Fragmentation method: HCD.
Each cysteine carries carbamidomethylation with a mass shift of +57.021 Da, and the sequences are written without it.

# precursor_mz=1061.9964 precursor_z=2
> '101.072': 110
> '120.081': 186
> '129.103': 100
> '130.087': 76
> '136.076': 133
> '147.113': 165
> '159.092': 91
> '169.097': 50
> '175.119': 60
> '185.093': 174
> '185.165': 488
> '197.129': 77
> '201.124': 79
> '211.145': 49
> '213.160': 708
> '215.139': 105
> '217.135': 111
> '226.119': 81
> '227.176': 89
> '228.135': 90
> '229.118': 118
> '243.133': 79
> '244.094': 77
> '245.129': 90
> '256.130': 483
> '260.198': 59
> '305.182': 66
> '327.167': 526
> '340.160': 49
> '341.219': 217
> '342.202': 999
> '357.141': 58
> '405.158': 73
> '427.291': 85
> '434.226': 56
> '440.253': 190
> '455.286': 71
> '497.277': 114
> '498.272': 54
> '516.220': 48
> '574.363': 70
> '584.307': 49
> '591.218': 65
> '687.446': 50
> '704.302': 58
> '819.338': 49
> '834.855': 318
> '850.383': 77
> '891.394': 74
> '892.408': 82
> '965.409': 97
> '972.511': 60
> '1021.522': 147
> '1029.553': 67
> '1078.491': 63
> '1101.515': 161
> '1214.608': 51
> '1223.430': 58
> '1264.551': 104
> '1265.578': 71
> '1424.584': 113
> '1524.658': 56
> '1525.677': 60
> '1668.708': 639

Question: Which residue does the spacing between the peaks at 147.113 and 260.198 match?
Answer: The separation is 113.085, consistent with leucine or isoleucine (L/I) at residue mass 113.084.

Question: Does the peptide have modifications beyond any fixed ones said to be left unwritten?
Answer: Yes. On the peptide: deamidation on Q3.

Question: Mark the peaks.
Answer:
| m/z | ion |
|---|---|
| 147.113 | y1 +K |
| 260.198 | y2 +I |
| 850.383 | y6 |
| 965.409 | y7 +D |
| 1078.491 | y8 +I |
| 1264.551 | y10 +GE |
| 1424.584 | y11 +C |
| 1668.708 | y13 +PF |
| 834.855 | y13 2+ |
| 891.394 | y14 2+ +I |
| 213.160 | b2 +IV |
| 342.202 | b3 +Q[Deamidated] |
| 455.286 | b4 +I |
| 129.103 | y1-H2O |
| 130.087 | y1-NH3 |
| 185.165 | a2 |
| 427.291 | a4 |
| 201.124 | int. VQ[Deamidated]-CO |
| 211.145 | int. IP |
| 215.139 | int. Q[Deamidated]I-CO |
| 217.135 | int. PF-CO |
| 229.118 | int. VQ[Deamidated] |
| 243.133 | int. Q[Deamidated]I |
| 245.129 | int. PF |
| 405.158 | int. PFC |
| 120.081 | F immonium |
| 159.092 | W immonium |

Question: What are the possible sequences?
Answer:
1) IVQ[Deamidated]IPFCGEIDCEDWIK, probability 0.98

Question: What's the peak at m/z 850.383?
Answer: m/z 850.383, ion y6, the last 6 residues (CEDWIK), charge 1+.

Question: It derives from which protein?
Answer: Bifunctional glutamate/proline--tRNA ligase (EPRS1, P07814), residues 1442 to 1458.

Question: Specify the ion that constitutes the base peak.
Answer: The peak at m/z 342.202 is b3: the first 3 residues (IVQ), charge 1+.